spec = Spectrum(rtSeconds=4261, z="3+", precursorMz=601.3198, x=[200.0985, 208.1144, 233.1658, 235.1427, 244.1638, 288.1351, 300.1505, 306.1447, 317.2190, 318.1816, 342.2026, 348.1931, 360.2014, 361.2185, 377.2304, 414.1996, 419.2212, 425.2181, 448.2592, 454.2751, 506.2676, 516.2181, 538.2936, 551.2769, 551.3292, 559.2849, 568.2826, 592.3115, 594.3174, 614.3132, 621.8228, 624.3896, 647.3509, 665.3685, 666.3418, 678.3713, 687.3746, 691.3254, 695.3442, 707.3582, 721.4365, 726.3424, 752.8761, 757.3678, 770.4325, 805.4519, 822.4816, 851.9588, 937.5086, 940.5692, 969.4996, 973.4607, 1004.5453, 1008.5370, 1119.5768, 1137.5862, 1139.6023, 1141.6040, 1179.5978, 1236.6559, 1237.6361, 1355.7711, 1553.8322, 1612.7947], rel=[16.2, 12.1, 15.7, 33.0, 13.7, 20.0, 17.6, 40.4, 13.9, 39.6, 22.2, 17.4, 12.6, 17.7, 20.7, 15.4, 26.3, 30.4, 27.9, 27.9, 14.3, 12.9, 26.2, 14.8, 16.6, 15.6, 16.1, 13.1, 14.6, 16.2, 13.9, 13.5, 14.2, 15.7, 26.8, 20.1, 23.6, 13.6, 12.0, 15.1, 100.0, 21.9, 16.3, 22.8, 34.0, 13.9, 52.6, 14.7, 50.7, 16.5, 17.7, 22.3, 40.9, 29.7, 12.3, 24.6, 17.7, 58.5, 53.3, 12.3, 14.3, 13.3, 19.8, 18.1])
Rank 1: FTGFIVEADTPGIHIGK
Probability: 0.99
Lower-ranked matches: none
Precursor error: -1.9 ppm; Intensity explained: 37%; Bond coverage: 11 of 16; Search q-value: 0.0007; Organism: Rattus norvegicus; Measured neutral mass: 1800.938 Da; Order taken from the database: F1-T2, F4-I5, G12-I13, I15-K17
Fragment matches:
m/z 721.4365: y7
m/z 822.4816: y8
m/z 937.5086: y9
m/z 306.1447: b3
m/z 318.1816: internal GFI
m/z 1008.5370: y10
m/z 454.2751: y4
m/z 1137.5862: y11
m/z 342.2026: internal IVE
m/z 288.1351: b3-H2O
m/z 1553.8322: y15
m/z 361.2185: y7++
m/z 665.3685: b6
m/z 647.3509: b6-H2O
m/z 805.4519: y8-NH3
m/z 317.2190: y3
m/z 624.3896: y6
m/z 1236.6559: y12
m/z 1119.5768: y11-H2O

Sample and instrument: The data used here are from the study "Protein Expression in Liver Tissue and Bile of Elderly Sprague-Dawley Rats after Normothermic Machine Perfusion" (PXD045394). Sample from Rattus norvegicus. Liver tissue homogenized and lyophilized; bile after 6 h perfusion; FASP digestion and desalting; nanoHPLC (UltiMate 3000) coupled to ESI-QTOF Impact II; ProteinScape label-free quantification, emPAI for bile. The digest was prepared with trypsin. Instrument = impact II.